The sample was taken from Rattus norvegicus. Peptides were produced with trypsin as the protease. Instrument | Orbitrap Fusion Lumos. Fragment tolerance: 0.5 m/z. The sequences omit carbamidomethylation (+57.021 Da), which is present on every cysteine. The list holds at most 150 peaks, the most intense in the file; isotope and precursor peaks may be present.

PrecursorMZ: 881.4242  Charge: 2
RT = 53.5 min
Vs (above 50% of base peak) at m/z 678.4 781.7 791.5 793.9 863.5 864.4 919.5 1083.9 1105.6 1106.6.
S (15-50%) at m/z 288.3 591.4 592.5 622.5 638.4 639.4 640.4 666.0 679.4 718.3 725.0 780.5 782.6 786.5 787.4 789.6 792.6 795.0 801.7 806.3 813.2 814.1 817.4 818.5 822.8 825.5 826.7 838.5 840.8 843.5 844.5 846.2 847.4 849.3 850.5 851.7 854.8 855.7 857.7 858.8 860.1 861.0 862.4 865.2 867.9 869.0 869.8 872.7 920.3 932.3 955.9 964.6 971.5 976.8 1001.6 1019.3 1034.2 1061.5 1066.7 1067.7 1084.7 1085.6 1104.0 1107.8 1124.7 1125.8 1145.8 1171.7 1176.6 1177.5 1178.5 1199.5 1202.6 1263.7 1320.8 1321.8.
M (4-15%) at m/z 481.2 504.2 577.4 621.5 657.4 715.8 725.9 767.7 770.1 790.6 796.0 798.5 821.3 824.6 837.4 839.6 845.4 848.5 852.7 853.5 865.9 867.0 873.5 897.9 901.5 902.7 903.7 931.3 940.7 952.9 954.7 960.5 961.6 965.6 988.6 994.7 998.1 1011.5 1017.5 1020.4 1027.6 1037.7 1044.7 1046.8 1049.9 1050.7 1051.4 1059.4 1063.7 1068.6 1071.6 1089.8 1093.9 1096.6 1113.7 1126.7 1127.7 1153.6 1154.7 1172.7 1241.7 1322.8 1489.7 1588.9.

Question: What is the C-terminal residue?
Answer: Residue: arginine (R).

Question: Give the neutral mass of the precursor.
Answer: By the relation M = (m/z − 1.00728) × 2, M is 1760.834 Da.

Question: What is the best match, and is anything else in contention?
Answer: EALQGSAWQLSSDDVR - confident

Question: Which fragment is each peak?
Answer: y6 at 678.4; y7 at 791.5; y9 at 1105.6; y8 at 919.5; y9 M+1 at 1106.6; y14++ at 781.7; y13++ at 725.0; y12 at 1320.8; y12 M+1 at 1321.8; precursor-H2O++ at 872.7; b10-H2O at 1066.7; b8 at 843.5; y10 at 1176.6; y7 M+1 at 792.6; y5 at 591.4; b9 at 971.5; b7-H2O at 639.4; y6 M+1 at 679.4; b8-H2O at 825.5; y10 M+1 at 1177.5; y8 M+1 at 920.3; b11 at 1171.7; b8 M+1 at 844.5; y11 at 1263.7; b8-H2O M+1 at 826.7; b11 M+1 at 1172.7; b11-H2O at 1153.6; b11-H2O M+1 at 1154.7; y8-H2O at 901.5; b12-NH3 at 1241.7; b7 at 657.4